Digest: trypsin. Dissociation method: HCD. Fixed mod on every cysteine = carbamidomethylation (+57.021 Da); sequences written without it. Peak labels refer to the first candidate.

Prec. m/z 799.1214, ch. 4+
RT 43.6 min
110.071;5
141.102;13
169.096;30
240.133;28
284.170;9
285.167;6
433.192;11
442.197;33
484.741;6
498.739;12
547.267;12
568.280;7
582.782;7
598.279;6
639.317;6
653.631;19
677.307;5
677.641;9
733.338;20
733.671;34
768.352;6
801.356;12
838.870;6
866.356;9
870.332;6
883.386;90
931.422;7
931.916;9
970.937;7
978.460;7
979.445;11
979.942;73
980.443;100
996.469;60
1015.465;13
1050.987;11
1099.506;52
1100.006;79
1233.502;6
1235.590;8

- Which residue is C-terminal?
  K (lysine).

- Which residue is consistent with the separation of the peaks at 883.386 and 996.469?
  It works out to 113.083, which fits leucine or isoleucine (L/I) (residue mass 113.084).

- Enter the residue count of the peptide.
  Residue count: 28.

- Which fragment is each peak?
    284.170 y2
  870.332 y6
  1233.502 y9
  838.870 y13^2+
  931.422 y15^2+
  979.942 y16^2+
  653.631 y16^3+
  1015.465 y17^2+
  677.307 y17^3+
  1050.987 y18^2+
  1099.506 y19^2+
  733.338 y19^3+
  285.167 b2
  568.280 b5
  639.317 b6
  768.352 b7
  883.386 b8
  442.197 b8^2+
  996.469 b9
  498.739 b9^2+
  547.267 b10^2+
  582.782 b11^2+
  1235.590 b12
  970.937 y16-H2O^2+
  866.356 b8-NH3
  433.192 b8-H2O^2+
  978.460 b9-H2O
  979.445 b9-NH3
  141.102 internal-PA-CO
  169.096 internal-PA
  240.133 internal-PAA
  598.279 internal-PGQSID
  110.071 H immonium
  677.641 y17^3+ isotope
  733.671 y19^3+ isotope
  931.916 y15^2+ isotope
  980.443 y16^2+ isotope
  1100.006 y19^2+ isotope

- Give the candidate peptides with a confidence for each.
  QRPADAEDLPAAPGQSIDKSYLCCEHHK
Probability correct: 99%
Close rivals: none close

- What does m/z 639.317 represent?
  The signal at m/z 639.317 is annotated b6: the first 6 residues (QRPADA), charge 1+.

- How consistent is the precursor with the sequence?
  The calculated m/z equals 799.1252; accordingly, the error equals -4.8 ppm.

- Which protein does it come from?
  eEF1A lysine and N-terminal methyltransferase (METTL13, Q8N6R0), residues 448 to 475.

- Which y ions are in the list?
  y2, y6, y9, y13, y15, y16, y17, y18 and y19.